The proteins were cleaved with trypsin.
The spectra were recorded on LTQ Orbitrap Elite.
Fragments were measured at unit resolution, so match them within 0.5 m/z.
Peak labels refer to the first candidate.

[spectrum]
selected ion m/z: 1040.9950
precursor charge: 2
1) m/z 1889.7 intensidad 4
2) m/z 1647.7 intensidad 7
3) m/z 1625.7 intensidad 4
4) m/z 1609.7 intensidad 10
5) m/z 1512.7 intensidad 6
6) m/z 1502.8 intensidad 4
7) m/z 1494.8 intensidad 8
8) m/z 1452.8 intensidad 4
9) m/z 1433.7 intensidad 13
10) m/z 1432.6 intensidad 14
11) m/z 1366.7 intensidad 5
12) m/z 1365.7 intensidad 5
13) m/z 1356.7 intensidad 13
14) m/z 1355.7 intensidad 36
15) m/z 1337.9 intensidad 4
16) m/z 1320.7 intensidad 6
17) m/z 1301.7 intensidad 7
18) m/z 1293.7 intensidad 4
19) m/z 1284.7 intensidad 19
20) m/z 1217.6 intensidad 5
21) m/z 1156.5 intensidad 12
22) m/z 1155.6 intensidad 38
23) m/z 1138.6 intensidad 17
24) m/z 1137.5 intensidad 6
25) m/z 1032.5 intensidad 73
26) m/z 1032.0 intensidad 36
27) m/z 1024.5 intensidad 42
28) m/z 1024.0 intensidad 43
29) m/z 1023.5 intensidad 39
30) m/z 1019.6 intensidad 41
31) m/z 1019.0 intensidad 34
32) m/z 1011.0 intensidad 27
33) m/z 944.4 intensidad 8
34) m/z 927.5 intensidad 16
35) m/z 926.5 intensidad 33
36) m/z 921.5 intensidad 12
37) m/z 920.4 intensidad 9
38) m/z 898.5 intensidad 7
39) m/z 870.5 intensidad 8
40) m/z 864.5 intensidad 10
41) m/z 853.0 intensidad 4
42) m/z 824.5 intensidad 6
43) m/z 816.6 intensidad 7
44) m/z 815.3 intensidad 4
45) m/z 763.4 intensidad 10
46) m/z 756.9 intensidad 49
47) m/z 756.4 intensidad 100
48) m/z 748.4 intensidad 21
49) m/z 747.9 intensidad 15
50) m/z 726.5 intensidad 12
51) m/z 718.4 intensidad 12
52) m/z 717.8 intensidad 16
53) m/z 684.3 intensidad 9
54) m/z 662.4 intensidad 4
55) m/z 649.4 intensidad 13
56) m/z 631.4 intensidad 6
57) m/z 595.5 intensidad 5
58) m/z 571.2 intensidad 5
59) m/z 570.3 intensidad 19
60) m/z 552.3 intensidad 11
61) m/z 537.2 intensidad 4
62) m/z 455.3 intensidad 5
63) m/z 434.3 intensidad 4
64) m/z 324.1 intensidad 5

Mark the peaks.
- 434.3: y4
- 649.4: y6
- 763.4: y7
- 864.5: y8
- 1155.6: y10
- 1284.7: y11
- 1355.7: y12
- 756.4: y13(2+)
- 870.5: y15(2+)
- 455.3: b4
- 570.3: b5
- 726.5: b6
- 926.5: b8
- 1217.6: b10
- 1432.6: b12
- 1647.7: b14
- 824.5: b14(2+)
- 853.0: b15(2+)
- 631.4: y6-H2O
- 1137.5: y10-H2O
- 1138.6: y10-NH3
- 1494.8: y13-NH3
- 1609.7: y14-NH3
- 324.1: b3-H2O
- 552.3: b5-H2O
- 1301.7: b11-NH3
- 1502.8: b13-NH3
- 898.5: a8
- 1032.0: parent-H2O(2+)
- 571.2: b5 M+1
- 927.5: b8 M+1
- 1156.5: y10 M+1
- 1356.7: y12 M+1
- 1433.7: b12 M+1

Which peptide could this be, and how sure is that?
HGFIDRAEQYTNSQGTTR
P(correct): 0.99
Lower-ranked matches: none

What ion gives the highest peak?
That's y13(2+) at m/z 756.4, in other words the last 13 residues (RAEQYTNSQGTTR), charge 2+.